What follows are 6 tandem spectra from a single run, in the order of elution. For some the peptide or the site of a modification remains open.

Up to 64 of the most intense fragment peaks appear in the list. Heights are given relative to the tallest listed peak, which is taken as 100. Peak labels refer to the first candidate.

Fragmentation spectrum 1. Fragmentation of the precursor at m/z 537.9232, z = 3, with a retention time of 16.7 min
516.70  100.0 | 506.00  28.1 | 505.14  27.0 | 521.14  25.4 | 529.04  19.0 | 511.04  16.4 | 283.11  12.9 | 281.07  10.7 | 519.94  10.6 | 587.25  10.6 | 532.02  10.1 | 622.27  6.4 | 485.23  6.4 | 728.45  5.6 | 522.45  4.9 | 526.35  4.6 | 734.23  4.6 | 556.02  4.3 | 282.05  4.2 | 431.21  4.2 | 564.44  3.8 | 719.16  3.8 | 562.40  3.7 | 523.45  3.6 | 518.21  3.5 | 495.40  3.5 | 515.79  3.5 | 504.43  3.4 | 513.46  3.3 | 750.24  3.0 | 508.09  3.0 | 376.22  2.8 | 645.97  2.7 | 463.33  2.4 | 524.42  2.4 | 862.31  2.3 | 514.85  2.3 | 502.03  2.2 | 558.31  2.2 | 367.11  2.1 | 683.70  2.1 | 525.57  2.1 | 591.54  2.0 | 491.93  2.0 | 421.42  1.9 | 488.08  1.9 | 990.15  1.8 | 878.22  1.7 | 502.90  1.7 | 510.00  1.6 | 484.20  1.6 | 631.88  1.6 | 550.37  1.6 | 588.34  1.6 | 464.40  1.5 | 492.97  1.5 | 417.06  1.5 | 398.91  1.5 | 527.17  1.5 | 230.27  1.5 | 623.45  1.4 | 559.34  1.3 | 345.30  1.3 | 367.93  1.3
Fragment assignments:
ion	m/z
y3	485.23
y4	622.27
y5	750.24
y7^2	513.46
b4	587.25
b5	734.23
b6	862.31
b8^2	564.44
b9^2	645.97
precursor-H2O^3	532.02
b4 M+1	588.34
y4 M+1	623.45
Assignment: (+229.16)-N(+0.98)GNAFQQHYM(+15.99)R
Match probability: 0.85
Other contenders: (+229.16)-NGN(+0.98)AFQQHYM(+15.99)R (0.10)
Calculated mass: 1610.7463 Da | Share of listed intensity explained: 14% | Backbone bonds with an ion: 6 of 10 | Residues the ladder does not order: N1-A4, M10-R11

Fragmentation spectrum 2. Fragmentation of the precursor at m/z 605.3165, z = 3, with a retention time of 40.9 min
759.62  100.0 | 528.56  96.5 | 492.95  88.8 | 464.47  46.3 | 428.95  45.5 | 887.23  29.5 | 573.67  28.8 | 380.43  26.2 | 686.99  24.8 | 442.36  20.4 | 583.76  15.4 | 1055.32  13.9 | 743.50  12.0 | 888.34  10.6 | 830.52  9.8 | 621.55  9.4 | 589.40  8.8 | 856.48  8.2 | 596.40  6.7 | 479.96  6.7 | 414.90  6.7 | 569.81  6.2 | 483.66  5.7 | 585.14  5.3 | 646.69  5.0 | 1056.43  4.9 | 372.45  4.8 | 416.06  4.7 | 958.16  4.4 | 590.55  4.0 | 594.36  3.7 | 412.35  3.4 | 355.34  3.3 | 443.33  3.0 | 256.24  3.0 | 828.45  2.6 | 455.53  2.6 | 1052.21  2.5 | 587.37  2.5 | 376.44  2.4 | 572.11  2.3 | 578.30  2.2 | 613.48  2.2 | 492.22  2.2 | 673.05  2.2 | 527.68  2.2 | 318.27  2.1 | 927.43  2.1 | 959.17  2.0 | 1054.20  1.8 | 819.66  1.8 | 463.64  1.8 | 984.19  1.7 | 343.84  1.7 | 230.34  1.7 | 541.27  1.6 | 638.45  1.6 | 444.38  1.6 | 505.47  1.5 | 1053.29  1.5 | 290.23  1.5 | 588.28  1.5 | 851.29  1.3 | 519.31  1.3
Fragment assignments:
ion	m/z
y4	442.36
y5	589.40
y7	759.62
y7^2	380.43
y8	830.52
y10^2	479.96
y13^2	621.55
b8	856.48
b8^2	428.95
b9	927.43
b9^2	464.47
b10^2	492.95
b11^2	528.56
b12^2	585.14
b14^2	686.99
b7 or b15^2	743.50
y4 M+1	443.33
y5 M+1	590.55
Assignment: (+229.16)-GSAGAP(+15.99)GIAGAP(+15.99)GFP(+15.99)GPR
Match probability: 0.70

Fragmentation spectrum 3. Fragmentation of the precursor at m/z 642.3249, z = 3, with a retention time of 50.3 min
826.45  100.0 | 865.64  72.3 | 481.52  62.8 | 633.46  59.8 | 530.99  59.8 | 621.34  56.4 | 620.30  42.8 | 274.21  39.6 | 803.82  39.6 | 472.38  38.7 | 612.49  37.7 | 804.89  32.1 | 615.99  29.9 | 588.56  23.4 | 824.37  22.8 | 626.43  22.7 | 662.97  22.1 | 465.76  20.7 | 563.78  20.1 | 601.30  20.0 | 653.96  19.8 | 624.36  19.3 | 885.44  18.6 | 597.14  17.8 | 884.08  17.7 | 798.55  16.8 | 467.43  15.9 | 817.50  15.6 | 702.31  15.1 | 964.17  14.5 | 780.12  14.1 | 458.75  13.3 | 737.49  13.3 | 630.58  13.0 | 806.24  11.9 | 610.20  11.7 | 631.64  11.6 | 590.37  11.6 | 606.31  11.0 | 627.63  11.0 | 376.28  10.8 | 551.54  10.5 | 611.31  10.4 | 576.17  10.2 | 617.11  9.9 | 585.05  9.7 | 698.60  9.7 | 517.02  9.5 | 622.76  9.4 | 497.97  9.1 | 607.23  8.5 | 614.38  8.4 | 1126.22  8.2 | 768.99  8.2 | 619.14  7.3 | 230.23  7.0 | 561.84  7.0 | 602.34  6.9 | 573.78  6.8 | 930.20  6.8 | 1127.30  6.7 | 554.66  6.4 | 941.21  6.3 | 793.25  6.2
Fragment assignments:
ion	m/z
y2	274.21
y5	601.30
y6	702.31
y9^2	551.54
b4	624.36
b5	737.49
b6	824.37
b7^2	481.52
b8^2	530.99
b9^2	612.49
b10^2	662.97
b12^2	768.99
b13^2	826.45
b4-H2O	606.31
b7-H2O^2	472.38
b10-H2O^2	653.96
b13-H2O^2	817.50
y5 M+1	602.34
Assignment: (+229.16)-GSYSLSHVYTPN(+0.98)DVR
Match probability: 0.95
Calculated mass: 1923.9529 Da | Share of listed intensity explained: 40% | Backbone bonds with an ion: 9 of 14 | Residues the ladder does not order: G1-S4, P11-N12, V14-R15

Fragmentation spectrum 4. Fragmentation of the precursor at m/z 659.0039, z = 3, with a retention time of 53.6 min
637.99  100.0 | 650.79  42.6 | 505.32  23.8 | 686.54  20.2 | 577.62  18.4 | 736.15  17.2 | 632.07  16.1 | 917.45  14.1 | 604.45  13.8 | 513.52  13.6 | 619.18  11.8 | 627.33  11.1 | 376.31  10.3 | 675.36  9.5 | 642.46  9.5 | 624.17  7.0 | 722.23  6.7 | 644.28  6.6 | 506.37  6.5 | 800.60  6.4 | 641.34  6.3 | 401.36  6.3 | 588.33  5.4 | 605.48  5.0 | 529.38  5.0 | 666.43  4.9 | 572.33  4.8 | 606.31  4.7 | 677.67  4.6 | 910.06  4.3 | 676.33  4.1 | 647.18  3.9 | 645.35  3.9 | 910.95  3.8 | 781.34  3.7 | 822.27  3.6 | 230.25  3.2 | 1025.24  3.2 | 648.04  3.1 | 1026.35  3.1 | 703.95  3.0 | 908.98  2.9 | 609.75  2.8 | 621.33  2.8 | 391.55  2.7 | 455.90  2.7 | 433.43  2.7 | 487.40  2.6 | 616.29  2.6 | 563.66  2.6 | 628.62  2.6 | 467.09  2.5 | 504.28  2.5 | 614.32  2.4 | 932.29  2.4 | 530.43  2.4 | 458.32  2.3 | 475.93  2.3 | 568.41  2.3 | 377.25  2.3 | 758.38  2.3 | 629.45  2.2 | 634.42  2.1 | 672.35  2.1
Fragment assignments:
ion	m/z
y1	376.31
y2	505.32
y3	604.45
y4	675.36
y6^2	475.93
b2	529.38
b3	666.43
b6^2	513.52
b7^2	577.62
b8^2	650.79
b9^2	686.54
b10^2	736.15
y1 M+1	377.25
y2 M+1	506.37
b2 M+1	530.43
y3 M+1	605.48
y4 M+1	676.33
Assignment: (+229.16)-WLHN(+0.98)EDQM(+15.99)AVEK(+229.16)
Match probability: 0.98
Calculated mass: 1973.9923 Da | Share of listed intensity explained: 39% | Backbone bonds with an ion: 8 of 11 | Residues the ladder does not order: W1-L2, N4-D6

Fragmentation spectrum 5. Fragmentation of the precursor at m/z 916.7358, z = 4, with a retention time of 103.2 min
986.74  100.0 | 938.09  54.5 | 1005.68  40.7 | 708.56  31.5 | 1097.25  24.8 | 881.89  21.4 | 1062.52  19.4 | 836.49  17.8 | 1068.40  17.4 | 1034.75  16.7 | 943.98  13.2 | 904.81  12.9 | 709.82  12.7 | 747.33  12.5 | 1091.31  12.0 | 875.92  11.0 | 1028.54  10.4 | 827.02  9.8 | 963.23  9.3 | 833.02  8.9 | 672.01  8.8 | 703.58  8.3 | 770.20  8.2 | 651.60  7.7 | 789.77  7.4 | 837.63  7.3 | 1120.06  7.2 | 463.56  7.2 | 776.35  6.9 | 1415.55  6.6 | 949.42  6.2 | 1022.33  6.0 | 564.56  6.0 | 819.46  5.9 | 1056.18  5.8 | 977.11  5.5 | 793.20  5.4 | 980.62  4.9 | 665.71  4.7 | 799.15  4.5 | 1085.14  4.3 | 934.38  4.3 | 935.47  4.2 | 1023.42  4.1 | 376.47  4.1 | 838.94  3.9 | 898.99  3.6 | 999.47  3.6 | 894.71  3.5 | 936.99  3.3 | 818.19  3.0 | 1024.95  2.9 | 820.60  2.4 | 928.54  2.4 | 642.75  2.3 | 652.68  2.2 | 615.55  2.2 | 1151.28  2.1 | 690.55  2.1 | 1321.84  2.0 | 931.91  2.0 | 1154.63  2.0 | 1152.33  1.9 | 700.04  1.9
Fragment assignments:
ion	m/z
y1	376.47
y2	463.56
y3	564.56
y4	651.60
y5	708.56
y6	836.49
y14^2	827.02
b12^2	894.71
b13^2	963.23
b20^3	881.89
b22^3	943.98
b27^3	1097.25
b24^3 or y8-NH3	1005.68
y4 M+1	652.68
y6 M+1	837.63
Assignment: (+229.16)-STQTAEDK(+229.16)EEPLHSIISSTESVQGSTSK(+229.16)
Match probability: 0.99
Calculated mass: 3662.9095 Da | Share of listed intensity explained: 31% | Backbone bonds with an ion: 10 of 27 | Peptide ends: one end was not made by the enzyme | Residues the ladder does not order: S1-L12, I15-E20, S21-V22

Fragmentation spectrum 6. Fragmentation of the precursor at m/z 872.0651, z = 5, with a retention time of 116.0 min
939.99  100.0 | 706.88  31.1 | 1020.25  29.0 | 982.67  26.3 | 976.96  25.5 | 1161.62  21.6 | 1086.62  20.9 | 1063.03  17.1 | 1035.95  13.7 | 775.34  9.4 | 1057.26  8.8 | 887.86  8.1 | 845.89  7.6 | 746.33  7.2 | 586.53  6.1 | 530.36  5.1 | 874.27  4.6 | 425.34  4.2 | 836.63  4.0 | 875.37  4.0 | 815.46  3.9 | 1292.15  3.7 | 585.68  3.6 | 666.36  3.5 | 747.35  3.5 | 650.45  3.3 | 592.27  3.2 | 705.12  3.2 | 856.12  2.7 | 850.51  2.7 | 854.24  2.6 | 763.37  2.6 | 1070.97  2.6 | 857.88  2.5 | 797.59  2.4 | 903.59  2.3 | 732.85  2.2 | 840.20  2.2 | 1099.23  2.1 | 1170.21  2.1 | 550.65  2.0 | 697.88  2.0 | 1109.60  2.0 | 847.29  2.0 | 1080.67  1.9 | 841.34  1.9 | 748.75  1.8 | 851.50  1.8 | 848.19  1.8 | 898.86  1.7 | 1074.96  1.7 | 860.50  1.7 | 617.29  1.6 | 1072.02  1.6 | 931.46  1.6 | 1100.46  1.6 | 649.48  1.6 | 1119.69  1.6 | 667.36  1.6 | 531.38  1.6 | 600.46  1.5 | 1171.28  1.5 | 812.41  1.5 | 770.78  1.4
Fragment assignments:
ion	m/z
y11^2	775.34
y13^2	887.86
y16^2	1035.95
y23^3	939.99
y25^3	1020.25
y27^3	1086.62
y29^3	1161.62
b3	530.36
b5	746.33
b6	874.27
y26^3 or y17-NH3^2	1063.03
b3 M+1	531.38
b5 M+1	747.35
Assignment: (+229.16)-GQDSEQPQAQLQPEAQLHAPAQPQPQLQLQLQSHK(+229.16) picked at isotope +1
Match probability: 0.60
Other contenders: (+229.16)-GQDSEQ(+0.98)PQAQLQPEAQLHAPAQPQPQLQLQLQSHK(+229.16) (0.15); (+229.16)-GQDSEQPQ(+0.98)AQLQPEAQLHAPAQPQPQLQLQLQSHK(+229.16) (0.10)

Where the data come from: The sample was taken from Homo sapiens. Recorded for this sample: run type: fraction series; material: hiPSC-derived pancreatic endocrine cells and adult pancreatic islets (mixed in TMT pool); extract: basic pH reversed-phase peptide fraction. The enzyme used for digestion was trypsin. Data were collected with CID fragmentation on Orbitrap Fusion. Fragment m/z values are accurate only to about 0.5.